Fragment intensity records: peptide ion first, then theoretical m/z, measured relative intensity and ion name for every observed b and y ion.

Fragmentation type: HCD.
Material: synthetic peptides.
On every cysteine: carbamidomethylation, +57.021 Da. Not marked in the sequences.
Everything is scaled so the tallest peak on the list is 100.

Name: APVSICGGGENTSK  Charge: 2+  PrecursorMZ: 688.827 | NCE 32
147.113:5 [y1]
169.097:71 [b2]
234.145:9 [y2]
268.166:26 [b3]
335.193:6 [y3]
355.198:27 [b4]
449.235:14 [y4]
455.190:7 [y9^2]
468.282:6 [b5]
511.732:2 [y10^2]
578.278:3 [y5]
604.782:1 [y12^2]
628.312:3 [b6]
635.299:8 [y6]
653.309:28 [y13^2]
692.321:12 [y7]
749.342:49 [y8]
909.373:100 [y9]
928.419:2 [b10]
1022.457:31 [y10]
1042.462:1 [b11]
1109.489:87 [y11]
1208.558:26 [y12]
1305.610:1 [y13]

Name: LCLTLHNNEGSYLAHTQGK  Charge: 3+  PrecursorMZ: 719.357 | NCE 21
274.122:67 [b2]
570.299:33 [y5]
641.337:67 [y6]
709.837:33 [y13^2]
778.366:67 [y14^2]
885.432:67 [y16^2]
941.974:100 [y17^2]

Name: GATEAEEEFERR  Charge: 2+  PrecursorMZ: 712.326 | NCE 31
129.066:9 [b2]
175.119:83 [y1]
230.114:32 [b3]
331.220:88 [y2]
359.156:13 [b4]
430.193:18 [b5]
433.212:67 [y6^2]
460.263:7 [y3]
497.733:13 [y7^2]
533.252:100 [y8^2]
559.236:13 [b6]
597.773:22 [y9^2]
607.331:27 [y4]
648.297:37 [y10^2]
683.815:7 [y11^2]
688.278:6 [b7]
736.374:25 [y5]
817.321:11 [b8]
865.416:16 [y6]
964.389:7 [b9]
994.459:9 [y7]
1065.496:17 [y8]
1093.432:11 [b10]
1249.533:36 [b11]

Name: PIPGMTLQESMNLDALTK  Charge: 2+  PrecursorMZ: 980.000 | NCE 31
147.113:8 [y1]
211.144:12 [b2]
248.160:18 [y2]
361.245:9 [y3]
432.282:16 [y4]
547.309:9 [y5]
597.307:1 [b6]
660.393:3 [y6]
774.436:11 [y7]
874.932:100 [y16^2]
905.476:7 [y8]
931.474:3 [y17^2]
992.508:23 [y9]
1121.551:23 [y10]
1249.609:21 [y11]
1362.693:13 [y12]
1463.741:11 [y13]
1651.803:2 [y15]
1748.856:6 [y16]

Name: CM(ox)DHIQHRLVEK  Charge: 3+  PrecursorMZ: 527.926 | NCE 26
147.113:29 [y1]
511.809:14 [y8^2]
580.338:43 [y9^2]
637.852:71 [y10^2]
653.811:29 [b10^2]
718.332:100 [b11^2]

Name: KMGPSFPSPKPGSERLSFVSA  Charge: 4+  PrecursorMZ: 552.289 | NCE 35
177.087:100 [y2]
260.143:6 [b2]
317.164:3 [b3]
416.705:1 [b8^2]
501.249:11 [b5]
520.279:2 [y15^3]
529.279:2 [b10^2]
566.299:2 [b16^3]
569.302:1 [y16^3]
577.805:2 [b11^2]
595.310:12 [b17^3]
639.346:6 [y12^2]
644.333:26 [b18^3]
648.317:16 [b6]
677.356:12 [b19^3]
687.872:3 [y13^2]
706.366:4 [b20^3]
731.388:1 [y14^2]
779.915:6 [y15^2]
832.402:15 [b8]
892.462:5 [b17^2]
929.455:3 [b9]
965.996:11 [b18^2]
1015.530:1 [b19^2]
1057.550:3 [b10]
1149.590:4 [y11]

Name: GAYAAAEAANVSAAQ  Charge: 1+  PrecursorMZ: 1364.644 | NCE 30
147.076:13 [y1]
218.114:10 [y2]
289.151:5 [y3]
292.129:13 [b3]
363.166:31 [b4]
376.183:14 [y4]
434.203:63 [b5]
505.241:64 [b6]
634.283:78 [b7]
705.320:100 [b8]
776.357:74 [b9]
860.411:6 [y9]
890.400:24 [b10]
989.469:81 [b11]
1147.538:6 [b13]